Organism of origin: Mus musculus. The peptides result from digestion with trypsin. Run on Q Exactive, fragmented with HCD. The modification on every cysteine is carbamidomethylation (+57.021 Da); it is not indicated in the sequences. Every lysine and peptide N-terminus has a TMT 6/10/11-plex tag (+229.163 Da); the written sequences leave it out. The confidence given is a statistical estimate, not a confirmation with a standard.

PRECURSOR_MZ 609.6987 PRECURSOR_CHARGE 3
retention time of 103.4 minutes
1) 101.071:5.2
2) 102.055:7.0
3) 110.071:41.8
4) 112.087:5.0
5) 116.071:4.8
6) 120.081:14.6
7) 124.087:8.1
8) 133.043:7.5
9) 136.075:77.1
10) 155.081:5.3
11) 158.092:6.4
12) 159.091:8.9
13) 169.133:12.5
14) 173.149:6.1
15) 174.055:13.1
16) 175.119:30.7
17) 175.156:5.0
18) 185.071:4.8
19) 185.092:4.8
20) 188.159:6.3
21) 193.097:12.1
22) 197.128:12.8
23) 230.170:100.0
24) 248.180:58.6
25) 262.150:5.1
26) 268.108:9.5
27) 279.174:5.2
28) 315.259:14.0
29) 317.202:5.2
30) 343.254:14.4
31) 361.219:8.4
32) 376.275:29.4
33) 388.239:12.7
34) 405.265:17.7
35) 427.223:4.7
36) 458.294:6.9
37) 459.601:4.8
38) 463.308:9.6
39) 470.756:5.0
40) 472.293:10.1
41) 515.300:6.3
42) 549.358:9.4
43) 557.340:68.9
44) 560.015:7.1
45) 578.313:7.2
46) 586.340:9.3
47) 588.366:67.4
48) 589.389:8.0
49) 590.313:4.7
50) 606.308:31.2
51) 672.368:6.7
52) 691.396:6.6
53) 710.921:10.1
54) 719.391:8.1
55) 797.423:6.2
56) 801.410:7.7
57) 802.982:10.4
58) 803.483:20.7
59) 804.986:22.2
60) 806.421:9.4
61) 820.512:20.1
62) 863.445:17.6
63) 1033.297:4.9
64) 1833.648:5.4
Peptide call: LM(ox)CKPIFSK (90%)
Modified residues: oxidation on M2
Matched intensity: 31%
Bond coverage: 5 of 8
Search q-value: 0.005
Precursor neutral mass: 1826.074 Da
Marked peaks:
1) 101.071:5.2 [none]
2) 102.055:7.0 [none]
3) 110.071:41.8 [none]
4) 112.087:5.0 [none]
5) 116.071:4.8 [none]
6) 120.081:14.6 [imm. F]
7) 124.087:8.1 [none]
8) 133.043:7.5 [imm. C(cam)]
9) 136.075:77.1 [none]
10) 155.081:5.3 [none]
11) 158.092:6.4 [none]
12) 159.091:8.9 [none]
13) 169.133:12.5 [none]
14) 173.149:6.1 [none]
15) 174.055:13.1 [none]
16) 175.119:30.7 [none]
17) 175.156:5.0 [none]
18) 185.071:4.8 [none]
19) 185.092:4.8 [none]
20) 188.159:6.3 [none]
21) 193.097:12.1 [none]
22) 197.128:12.8 [none]
23) 230.170:100.0 [intact tag]
24) 248.180:58.6 [none]
25) 262.150:5.1 [none]
26) 268.108:9.5 [none]
27) 279.174:5.2 [none]
28) 315.259:14.0 [a1]
29) 317.202:5.2 [none]
30) 343.254:14.4 [b1]
31) 361.219:8.4 [none]
32) 376.275:29.4 [y1]
33) 388.239:12.7 [none]
34) 405.265:17.7 [none]
35) 427.223:4.7 [none]
36) 458.294:6.9 [none]
37) 459.601:4.8 [none]
38) 463.308:9.6 [y2]
39) 470.756:5.0 [none]
40) 472.293:10.1 [none]
41) 515.300:6.3 [none]
42) 549.358:9.4 [none]
43) 557.340:68.9 [none]
44) 560.015:7.1 [none]
45) 578.313:7.2 [none]
46) 586.340:9.3 [none]
47) 588.366:67.4 [parent-64^3+]
48) 589.389:8.0 [y6^2+]
49) 590.313:4.7 [none]
50) 606.308:31.2 [none]
51) 672.368:6.7 [none]
52) 691.396:6.6 [none]
53) 710.921:10.1 [none]
54) 719.391:8.1 [none]
55) 797.423:6.2 [none]
56) 801.410:7.7 [none]
57) 802.982:10.4 [none]
58) 803.483:20.7 [y5-17]
59) 804.986:22.2 [none]
60) 806.421:9.4 [none]
61) 820.512:20.1 [y5]
62) 863.445:17.6 [none]
63) 1033.297:4.9 [none]
64) 1833.648:5.4 [none]